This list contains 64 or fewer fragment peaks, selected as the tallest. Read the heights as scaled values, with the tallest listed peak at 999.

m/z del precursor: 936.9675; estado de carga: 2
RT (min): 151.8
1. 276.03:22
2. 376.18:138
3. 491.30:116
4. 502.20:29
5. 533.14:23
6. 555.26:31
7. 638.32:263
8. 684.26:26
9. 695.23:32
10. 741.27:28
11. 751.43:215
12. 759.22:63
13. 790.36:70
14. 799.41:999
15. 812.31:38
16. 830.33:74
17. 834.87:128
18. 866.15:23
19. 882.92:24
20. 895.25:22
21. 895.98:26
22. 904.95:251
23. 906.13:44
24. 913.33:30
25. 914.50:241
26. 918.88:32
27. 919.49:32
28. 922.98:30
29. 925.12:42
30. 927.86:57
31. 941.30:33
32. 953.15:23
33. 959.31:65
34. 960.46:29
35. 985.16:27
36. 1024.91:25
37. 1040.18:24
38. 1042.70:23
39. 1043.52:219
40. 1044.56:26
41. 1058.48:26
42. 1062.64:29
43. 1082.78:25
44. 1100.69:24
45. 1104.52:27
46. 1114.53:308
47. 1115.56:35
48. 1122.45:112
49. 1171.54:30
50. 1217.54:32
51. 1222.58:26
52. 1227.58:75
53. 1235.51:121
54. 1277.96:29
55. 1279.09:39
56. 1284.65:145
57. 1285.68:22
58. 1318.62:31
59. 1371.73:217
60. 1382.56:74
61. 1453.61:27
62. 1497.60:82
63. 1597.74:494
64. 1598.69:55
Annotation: 376.18 -> y1 +K[+229.1629]; 491.30 -> y2 +D; 638.32 -> y3 +F; 751.43 -> y4 +L; 914.50 -> y5 +Y; 1043.52 -> y6 +E; 1114.53 -> y7 +A; 1227.58 -> y8 +L; 1284.65 -> y9 +G; 1371.73 -> y10 +S; 1597.74 -> y12 +PE; 799.41 -> y12²⁺; 834.87 -> y13²⁺ +A; 276.03 -> b3 +M[+15.9949]GA; 502.20 -> b5 +PE; 759.22 -> b8 +SGL; 830.33 -> b9 +A; 959.31 -> b10 +E; 1122.45 -> b11 +Y; 1235.51 -> b12 +L; 1382.56 -> b13 +F; 1497.60 -> b14 +D; 741.27 -> b8-H2O; 812.31 -> b9-H2O; 941.30 -> b10-H2O; 1104.52 -> b11-H2O; 1217.54 -> b12-H2O; 960.46 -> b10 M+1; 1044.56 -> y6 M+1; 1115.56 -> y7 M+1; 1285.68 -> y9 M+1; 1598.69 -> y12 M+1
Peptide: M[+15.9949]GAPESGLAEYLFDK[+229.1629]
Confidence: 0.99
Modified residues: oxidation on M1 and a TMT 6/10/11-plex tag on K15
Elemental formula: C81[13C]4H130N17[15N]O27S
Monoisotopic mass: 1871.9178 Da
Precursor mass error: +1.4 ppm
Matched intensity: 79%
Protein: Ferritin heavy chain (FTH1, P02794)
Protein positions: 159-173
Stretches of unproven order: M1-G2, P4-E5

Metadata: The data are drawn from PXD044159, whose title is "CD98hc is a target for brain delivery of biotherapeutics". The sample under study is from Homo sapiens. The digesting enzyme was trypsin. Precursors were fragmented using CID; instrument: Orbitrap Fusion. Fragment m/z values are accurate only to about 0.5.